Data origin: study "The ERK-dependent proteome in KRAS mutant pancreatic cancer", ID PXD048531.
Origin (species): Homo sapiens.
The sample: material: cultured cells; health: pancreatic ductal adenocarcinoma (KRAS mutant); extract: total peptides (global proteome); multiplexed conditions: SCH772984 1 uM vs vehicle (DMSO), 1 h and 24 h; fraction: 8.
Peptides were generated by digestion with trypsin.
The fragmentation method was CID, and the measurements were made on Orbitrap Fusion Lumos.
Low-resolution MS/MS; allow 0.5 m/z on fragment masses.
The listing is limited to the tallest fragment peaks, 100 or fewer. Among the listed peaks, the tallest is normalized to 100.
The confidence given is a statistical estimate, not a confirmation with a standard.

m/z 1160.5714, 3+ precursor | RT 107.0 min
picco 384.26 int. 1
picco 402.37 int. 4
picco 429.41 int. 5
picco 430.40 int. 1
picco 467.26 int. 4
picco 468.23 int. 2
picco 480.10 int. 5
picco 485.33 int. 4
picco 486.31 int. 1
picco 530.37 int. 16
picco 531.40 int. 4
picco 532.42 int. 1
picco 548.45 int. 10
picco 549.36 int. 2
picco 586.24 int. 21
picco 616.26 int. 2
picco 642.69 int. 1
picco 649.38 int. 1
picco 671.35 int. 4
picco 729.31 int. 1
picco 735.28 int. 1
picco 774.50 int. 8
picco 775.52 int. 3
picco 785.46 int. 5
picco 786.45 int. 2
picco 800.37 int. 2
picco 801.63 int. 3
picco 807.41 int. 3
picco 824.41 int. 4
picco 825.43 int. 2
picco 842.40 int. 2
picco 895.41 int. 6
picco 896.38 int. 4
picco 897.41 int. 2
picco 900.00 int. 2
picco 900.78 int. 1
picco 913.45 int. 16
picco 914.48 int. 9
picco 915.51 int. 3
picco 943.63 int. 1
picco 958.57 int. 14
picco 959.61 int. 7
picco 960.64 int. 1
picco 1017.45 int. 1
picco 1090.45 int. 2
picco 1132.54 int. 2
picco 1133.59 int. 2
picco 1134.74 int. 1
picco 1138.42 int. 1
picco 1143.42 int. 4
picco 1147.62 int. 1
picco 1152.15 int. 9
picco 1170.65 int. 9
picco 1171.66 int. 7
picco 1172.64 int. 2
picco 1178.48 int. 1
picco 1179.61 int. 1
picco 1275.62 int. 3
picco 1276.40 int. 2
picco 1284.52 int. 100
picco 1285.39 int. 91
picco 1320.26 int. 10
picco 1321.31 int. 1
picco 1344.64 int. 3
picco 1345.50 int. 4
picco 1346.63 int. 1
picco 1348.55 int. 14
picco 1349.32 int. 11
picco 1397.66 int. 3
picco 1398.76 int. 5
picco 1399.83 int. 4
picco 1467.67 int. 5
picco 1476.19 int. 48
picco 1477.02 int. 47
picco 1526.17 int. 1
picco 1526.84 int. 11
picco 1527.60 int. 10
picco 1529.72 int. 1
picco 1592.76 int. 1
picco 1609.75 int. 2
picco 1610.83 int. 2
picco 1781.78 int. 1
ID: [Acetyl]-AALMTPGTGAPPAPGDFSGEGSQGLPDPSPEPK[TMTpro]
Est. probability: 0.99
Not ruled out: n/a
Elemental formula: C146[13C]7H236N36[15N]2O52S
Theoretical neutral mass: 3478.6887 Da
Precursor error: +1.1 ppm
Explained intensity: 51%
Backbone bonds with an ion: 10 of 32
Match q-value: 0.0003
Organism: Homo sapiens
Residues whose order the peaks leave open: A1-M4, P6-G7, G9-A10, P11-S18, G19-L25, P26-D27, P28-S29, P30-E31, P32-K33
Labelled peaks:
548.45  y2
774.50  y4
958.57  y6
1170.65  y8
586.24  y8++
900.00  y15++
1284.52  y23++
1348.55  y25++
1398.76  y26++
1476.19  y28++
429.41  b4
785.46  b8
913.45  b10
824.41  b9-H2O
895.41  b10-H2O
1344.64  b29-H2O++
530.37  b5 or y2-H2O
430.40  b4 13C
549.36  y2 13C
775.52  y4 13C
786.45  b8 13C
825.43  b9-H2O 13C
914.48  b10 13C
959.61  y6 13C
1171.66  y8 13C